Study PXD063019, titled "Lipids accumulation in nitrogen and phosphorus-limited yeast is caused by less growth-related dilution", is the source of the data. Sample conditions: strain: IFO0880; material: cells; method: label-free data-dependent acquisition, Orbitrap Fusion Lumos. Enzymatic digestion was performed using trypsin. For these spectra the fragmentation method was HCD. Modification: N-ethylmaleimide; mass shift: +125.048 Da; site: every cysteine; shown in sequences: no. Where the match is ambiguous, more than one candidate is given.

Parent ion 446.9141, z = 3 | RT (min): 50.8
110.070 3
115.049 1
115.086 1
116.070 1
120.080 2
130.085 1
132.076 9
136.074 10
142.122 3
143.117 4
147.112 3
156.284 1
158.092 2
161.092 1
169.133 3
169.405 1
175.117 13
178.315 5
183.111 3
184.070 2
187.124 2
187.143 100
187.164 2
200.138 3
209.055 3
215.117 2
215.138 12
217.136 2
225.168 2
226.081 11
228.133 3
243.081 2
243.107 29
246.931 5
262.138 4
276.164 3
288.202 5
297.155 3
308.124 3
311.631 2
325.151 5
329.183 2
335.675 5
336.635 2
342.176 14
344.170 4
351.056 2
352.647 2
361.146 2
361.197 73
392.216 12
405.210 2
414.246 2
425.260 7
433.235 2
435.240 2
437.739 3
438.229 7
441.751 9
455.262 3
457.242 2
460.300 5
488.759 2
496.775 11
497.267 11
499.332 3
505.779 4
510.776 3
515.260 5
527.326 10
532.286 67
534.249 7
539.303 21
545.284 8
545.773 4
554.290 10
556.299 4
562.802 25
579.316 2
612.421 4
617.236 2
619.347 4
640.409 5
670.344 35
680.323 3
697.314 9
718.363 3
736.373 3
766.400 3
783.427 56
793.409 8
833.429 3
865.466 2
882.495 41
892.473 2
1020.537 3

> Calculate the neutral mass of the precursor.
The m/z less the proton mass (1.00728), all multiplied by 3, is 1337.720 Da.

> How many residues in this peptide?
It has 11 residues.

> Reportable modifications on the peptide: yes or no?
Modifications to report: none.

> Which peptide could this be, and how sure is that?
TLNQVLMNHIR
P(correct): 0.99

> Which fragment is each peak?
175.117 (y1); 288.202 (y2); 425.260 (y3); 539.303 (y4); 670.344 (y5); 335.675 (y5++); 783.427 (y6); 392.216 (y6++); 882.495 (y7); 441.751 (y7++); 505.779 (y8++); 562.802 (y9++); 619.347 (y10++); 215.138 (b2); 329.183 (b3); 457.242 (b4); 158.092 (y1-NH3); 766.400 (y6-NH3); 865.466 (y7-NH3); 433.235 (y7-NH3++); 497.267 (y8-NH3++); 554.290 (y9-NH3++); 187.143 (a2); 200.138 (int LN-CO); 228.133 (int LN); 243.107 (int NQ); 342.176 (int NQV); 455.262 (int LNQV); 110.070 (imm(H))

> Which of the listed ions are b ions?
b2, b3 and b4.

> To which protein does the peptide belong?
dynamin GTPase (FGENESH: predicted gene_9.12, A0A0K3CK64, Rhodotorula toruloides), residues 315 to 325 (shared; other genes: 2).

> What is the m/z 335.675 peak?
It is y5++ at m/z 335.675: the last 5 residues (MNHIR), charge 2+.

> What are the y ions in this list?
y1, y2, y3, y4, y5, y6, y7, y8, y9 and y10.